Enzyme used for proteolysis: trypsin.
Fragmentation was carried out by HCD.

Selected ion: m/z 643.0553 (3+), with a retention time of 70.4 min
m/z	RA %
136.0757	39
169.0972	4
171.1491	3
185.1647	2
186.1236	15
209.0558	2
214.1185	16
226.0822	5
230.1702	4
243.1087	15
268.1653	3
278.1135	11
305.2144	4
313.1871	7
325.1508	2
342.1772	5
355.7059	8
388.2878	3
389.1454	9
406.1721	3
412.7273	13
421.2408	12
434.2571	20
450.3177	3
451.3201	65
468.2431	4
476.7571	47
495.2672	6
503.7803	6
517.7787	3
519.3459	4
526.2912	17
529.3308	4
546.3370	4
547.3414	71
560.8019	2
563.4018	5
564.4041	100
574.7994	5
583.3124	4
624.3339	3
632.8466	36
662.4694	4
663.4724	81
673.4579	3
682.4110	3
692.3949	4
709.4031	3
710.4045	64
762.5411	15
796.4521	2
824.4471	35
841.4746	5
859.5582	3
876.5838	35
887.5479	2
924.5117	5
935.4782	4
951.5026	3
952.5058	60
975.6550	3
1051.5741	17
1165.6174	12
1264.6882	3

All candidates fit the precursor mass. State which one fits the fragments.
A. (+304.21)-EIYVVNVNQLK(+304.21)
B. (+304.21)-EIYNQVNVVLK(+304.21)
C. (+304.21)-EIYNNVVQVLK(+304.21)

Pick B, (+304.21)-EIYNQVNVVLK(+304.21). Matched b and y fragment ions: 5 for A, 14 for B and 8 for C.

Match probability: 0.99
Fragment annotation: 136.08 -> immonium Y; 186.12 -> int VN-CO; 214.12 -> int VN; 243.11 -> int NQ; 278.11 -> int YN; 305.21 -> intact tag; 313.19 -> int VNV; 342.18 -> int NQV; 406.17 -> int YNQ; 434.26 -> b1; 451.32 -> y1; 519.35 -> a2; 529.33 -> b2-H2O; 547.34 -> b2; 564.40 -> y2; 663.47 -> y3; 682.41 -> a3; 692.39 -> b3-H2O; 710.40 -> b3; 762.54 -> y4; 796.45 -> a4; 824.45 -> b4; 859.56 -> y5-NH3; 876.58 -> y5; 924.51 -> a5; 935.48 -> b5-NH3; 952.51 -> b5; 975.66 -> y6; 1051.57 -> b6; 1165.62 -> b7; 1264.69 -> b8